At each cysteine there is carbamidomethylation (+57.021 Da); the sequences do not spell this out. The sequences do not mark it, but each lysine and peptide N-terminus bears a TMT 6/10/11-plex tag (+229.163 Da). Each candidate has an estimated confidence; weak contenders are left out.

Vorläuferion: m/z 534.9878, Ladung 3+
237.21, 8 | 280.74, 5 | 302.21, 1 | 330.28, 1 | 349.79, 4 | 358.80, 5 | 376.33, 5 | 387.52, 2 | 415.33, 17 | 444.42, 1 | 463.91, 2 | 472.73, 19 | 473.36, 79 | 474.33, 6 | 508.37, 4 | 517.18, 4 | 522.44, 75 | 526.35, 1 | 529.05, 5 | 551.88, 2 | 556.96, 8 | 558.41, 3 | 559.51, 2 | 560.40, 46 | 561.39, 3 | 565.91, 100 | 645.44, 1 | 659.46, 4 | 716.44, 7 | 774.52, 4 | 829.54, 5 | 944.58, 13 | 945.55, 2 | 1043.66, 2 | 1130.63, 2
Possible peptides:
#1 SLQSALDVSPK (0.99)
Share of listed intensity explained: 96%
Cleavages seen: 8 of 10
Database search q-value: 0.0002
From protein: Serine/threonine-protein kinase VRK3 (VRK3, Q8IV63)
Location: 265-275
Species: Homo sapiens
Precursor neutral mass: 1601.942 Da
Order not fixed by the main ion series: S1-Q3
Peak assignments: 237.21 is y2 2+ | 280.74 is y3 2+ | 349.79 is b5-H2O 2+ | 358.80 is b5 2+ | 376.33 is y1 | 415.33 is b6 2+ | 463.91 is b7-H2O 2+ | 472.73 is b7 2+ | 473.36 is y2 | 474.33 is y2 M+1 | 522.44 is b8 2+ | 529.05 is precursor-H2O 3+ | 556.96 is b9-H2O 2+ | 558.41 is b3 | 560.40 is y3 | 561.39 is y3 M+1 | 565.91 is b9 2+ | 645.44 is b4 | 659.46 is y4 | 716.44 is b5 | 774.52 is y5 | 829.54 is b6 | 944.58 is b7 | 945.55 is b7 M+1 | 1043.66 is b8 | 1130.63 is b9

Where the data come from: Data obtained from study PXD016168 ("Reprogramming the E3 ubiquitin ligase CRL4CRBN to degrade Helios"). Species sampled: Homo sapiens. The proteins underwent trypsin digestion. These are CID spectra acquired on Orbitrap Fusion Lumos. Fragment m/z values are accurate only to about 0.5.